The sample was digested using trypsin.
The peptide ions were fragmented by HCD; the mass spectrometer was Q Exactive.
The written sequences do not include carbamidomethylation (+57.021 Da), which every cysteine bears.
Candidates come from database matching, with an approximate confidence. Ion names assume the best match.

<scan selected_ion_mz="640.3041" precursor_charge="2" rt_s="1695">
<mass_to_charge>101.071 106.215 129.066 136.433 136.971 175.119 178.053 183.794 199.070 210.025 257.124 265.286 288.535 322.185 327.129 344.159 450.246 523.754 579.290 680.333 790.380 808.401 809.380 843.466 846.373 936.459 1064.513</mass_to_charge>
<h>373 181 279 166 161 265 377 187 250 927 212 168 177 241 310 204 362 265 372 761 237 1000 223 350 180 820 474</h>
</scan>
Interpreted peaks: 101.071 (imm. Q), 175.119 (y1), 199.070 (b2-NH3), 257.124 (int QQ), 322.185 (y2), 327.129 (b3-NH3), 344.159 (b3), 450.246 (y3), 523.754 (y8-H2O++), 579.290 (y4), 680.333 (y5), 790.380 (y6-H2O), 808.401 (y6), 936.459 (y7), 1064.513 (y8)
Ranked matches:
1. TNQQQTEQFR [99%]
Mods: none
Elemental formula: C52H82N18O20
Intensity explained: 65%
Bonds covered: 8 of 9
Stretches of unproven order: T1-N2